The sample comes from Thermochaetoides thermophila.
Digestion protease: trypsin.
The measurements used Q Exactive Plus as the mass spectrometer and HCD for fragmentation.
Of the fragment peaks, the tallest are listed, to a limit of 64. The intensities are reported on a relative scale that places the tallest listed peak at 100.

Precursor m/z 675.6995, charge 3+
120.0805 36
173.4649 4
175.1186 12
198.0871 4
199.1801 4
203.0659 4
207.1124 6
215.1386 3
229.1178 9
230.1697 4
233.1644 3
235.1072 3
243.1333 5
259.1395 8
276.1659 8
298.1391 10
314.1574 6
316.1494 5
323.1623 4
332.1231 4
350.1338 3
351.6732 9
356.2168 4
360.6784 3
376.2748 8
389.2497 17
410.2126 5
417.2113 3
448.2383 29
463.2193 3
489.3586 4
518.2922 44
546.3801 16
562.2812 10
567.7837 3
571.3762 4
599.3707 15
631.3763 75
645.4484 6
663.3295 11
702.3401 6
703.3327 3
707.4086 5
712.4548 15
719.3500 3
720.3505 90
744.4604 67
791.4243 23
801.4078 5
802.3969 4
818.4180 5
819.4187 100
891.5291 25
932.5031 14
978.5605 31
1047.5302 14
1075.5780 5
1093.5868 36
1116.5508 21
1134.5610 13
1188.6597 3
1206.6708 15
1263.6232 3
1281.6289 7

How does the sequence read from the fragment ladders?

A neutral mass of 2024.077 Da follows from the precursor at m/z 675.6995 with charge 3+.

Reading from the C-terminal end, the y series starts at water plus a proton (19.018):
y1 175.1186: +156.1008 = R
y2 276.1659: +101.0473 = T
y3 389.2497: +113.0838 = L/I
y4 518.2922: +129.0425 = E
y5 631.3763: +113.0841 = L/I
y6 744.4604: +113.0841 = L/I
y7 891.5291: +147.0687 = F
y8 978.5605: +87.0314 = S
y9 1093.5868: +115.0263 = D
y10 1206.6708: +113.0840 = L/I
Gap from the last y ion to MH+: 818.41 = a stretch that the mass alone does not identify

b ladder as read from the N-terminus, with a proton (1.007) as the base:
b? 448.2383: +447.2310 = a mass that would fit A + M(+15.99), or M + S, after taking off the terminal +229.16
b? 562.2812: +114.0429 = N
b? 663.3295: +101.0483 = T
b? 720.3505: +57.0210 = G
b? 819.4187: +99.0682 = V
b? 932.5031: +113.0844 = L/I
b? 1047.5302: +115.0271 = D
b? 1134.5610: +87.0308 = S
b? 1281.6289: +147.0679 = F

These steps get as far as <gap 447.2310>NTGVLDSFLLELTR, leaving the gaps open. Any L could be I.

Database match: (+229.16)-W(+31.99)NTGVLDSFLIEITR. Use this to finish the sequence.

447.2310 Da is (+229.16)-W(+31.99), whose residues add up to 447.232.
Its calculated mass is 2024.078 Da, and the precursor gives 2024.077.

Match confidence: fairly high, 90%
Peak identities:
120.0805: imm. F
175.1186: y1
203.0659: internal DS
207.1124: internal SF-28
215.1386: internal IT
229.1178: internal LD
230.1697: cleaved tag
235.1072: internal SF
243.1333: internal IE
259.1395: y2-17
276.1659: y2
298.1391: internal LDS-18
316.1494: internal LDS
332.1231: internal DSF-18
350.1338: internal DSF
356.2168: internal LIE
389.2497: y3
448.2383: b1
463.2193: internal LDSF
518.2922: y4
562.2812: b2
631.3763: y5
663.3295: b3
702.3401: b4-18
720.3505: b4
744.4604: y6
791.4243: a5
801.4078: b5-18
802.3969: b5-17
819.4187: b5
891.5291: y7
932.5031: b6
978.5605: y8
1047.5302: b7
1075.5780: y9-18
1093.5868: y9
1116.5508: b8-18
1134.5610: b8
1188.6597: y10-18
1206.6708: y10
1263.6232: b9-18
1281.6289: b9